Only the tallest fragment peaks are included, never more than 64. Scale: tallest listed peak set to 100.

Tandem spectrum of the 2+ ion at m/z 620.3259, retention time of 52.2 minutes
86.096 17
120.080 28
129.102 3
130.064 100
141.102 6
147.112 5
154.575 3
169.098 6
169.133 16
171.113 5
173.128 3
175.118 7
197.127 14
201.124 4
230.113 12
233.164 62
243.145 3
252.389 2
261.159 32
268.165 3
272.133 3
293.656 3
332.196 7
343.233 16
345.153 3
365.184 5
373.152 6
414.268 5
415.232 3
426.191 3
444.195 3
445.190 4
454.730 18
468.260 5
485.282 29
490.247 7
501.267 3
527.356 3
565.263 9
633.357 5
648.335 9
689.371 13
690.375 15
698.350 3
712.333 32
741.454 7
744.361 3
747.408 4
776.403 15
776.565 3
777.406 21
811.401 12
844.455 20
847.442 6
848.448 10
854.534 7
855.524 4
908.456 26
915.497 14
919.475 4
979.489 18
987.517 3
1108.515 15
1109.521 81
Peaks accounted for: 147.11 y1 +K, 365.18 y3 +M(+15.99)A, 565.26 y5 +AE, 712.33 y6 +F, 811.40 y7 +V, 908.46 y8 +P, 454.73 y8^2, 979.49 y9 +A, 490.25 y9^2, 261.16 b2 +FI, 332.20 b3 +A, 129.10 y1-H2O, 201.12 y2-NH3, 501.27 y5-CH4SO, 648.34 y6-CH4SO, 844.46 y8-CH4SO, 915.50 y9-CH4SO, 243.15 b2-H2O, 233.16 a2, 268.17 internal APV, 415.23 internal APVF, 86.10 L/I immonium, 120.08 F immonium
Sequence: FIAPVFAEM(+15.99)AK
Confidence: 0.99
Mass error: +0.3 ppm
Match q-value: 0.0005
Organism: Arabidopsis thaliana

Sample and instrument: Origin (species): Arabidopsis thaliana. GFP-Trap immunoprecipitation followed by mass spectrometry was used to identify proteins interacting with the GYF1 protein, which regulates FLC mRNA decay and translation and thereby flowering time in Arabidopsis. One-week-old gyf-1 seedlings complemented with pGYF1-GYF1-GFP were compared with wild-type seedlings lacking the GFP fusion, which served as a background control. Recorded for this sample: material: seedlings; time: 1 week old; genotype: gyf-1 complemented with pGYF1-GYF1-GFP; treatment: GFP-Trap pull-down; extract: GFP-Trap immunoprecipitate, on-bead digest. Proteins were proteolysed with trypsin. Tandem mass spectra were obtained on Orbitrap Eclipse by means of HCD fragmentation.